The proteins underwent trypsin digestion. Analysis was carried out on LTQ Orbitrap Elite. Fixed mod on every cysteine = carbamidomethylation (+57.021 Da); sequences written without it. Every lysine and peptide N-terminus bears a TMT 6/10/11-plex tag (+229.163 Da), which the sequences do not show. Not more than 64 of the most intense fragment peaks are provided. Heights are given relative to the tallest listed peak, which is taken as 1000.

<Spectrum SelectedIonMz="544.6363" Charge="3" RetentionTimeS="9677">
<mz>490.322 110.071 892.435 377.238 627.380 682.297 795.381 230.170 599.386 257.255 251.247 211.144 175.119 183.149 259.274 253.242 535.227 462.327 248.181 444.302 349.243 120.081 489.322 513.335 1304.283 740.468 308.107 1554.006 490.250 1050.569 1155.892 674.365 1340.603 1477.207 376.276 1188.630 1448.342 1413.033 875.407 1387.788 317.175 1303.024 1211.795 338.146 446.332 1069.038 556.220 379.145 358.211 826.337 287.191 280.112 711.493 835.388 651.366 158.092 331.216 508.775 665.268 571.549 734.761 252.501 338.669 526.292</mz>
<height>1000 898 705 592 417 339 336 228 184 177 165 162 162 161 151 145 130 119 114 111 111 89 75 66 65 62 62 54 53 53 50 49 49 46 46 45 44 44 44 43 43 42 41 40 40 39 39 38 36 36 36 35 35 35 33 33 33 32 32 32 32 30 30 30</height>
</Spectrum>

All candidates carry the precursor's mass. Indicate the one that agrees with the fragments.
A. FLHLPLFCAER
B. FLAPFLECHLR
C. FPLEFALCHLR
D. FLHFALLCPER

FLHLPLFCAER (A).

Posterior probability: 0.99
Ion assignments: 490.322 [b2]; 110.071 [imm H]; 892.435 [y7]; 377.238 [b1]; 627.380 [b3]; 682.297 [y5]; 795.381 [y6]; 230.170 [cleaved tag]; 599.386 [a3]; 211.144 [internal-LP]; 175.119 [y1]; 183.149 [internal-LP-CO]; 535.227 [y4]; 462.327 [a2]; 349.243 [a1]; 120.081 [imm F]; 740.468 [b4]; 308.107 [internal-FC]; 875.407 [y7-NH3]; 379.145 [internal-FCA]; 358.211 [internal-PLF]; 280.112 [internal-FC-CO]; 158.092 [y1-NH3]; 665.268 [y5-NH3]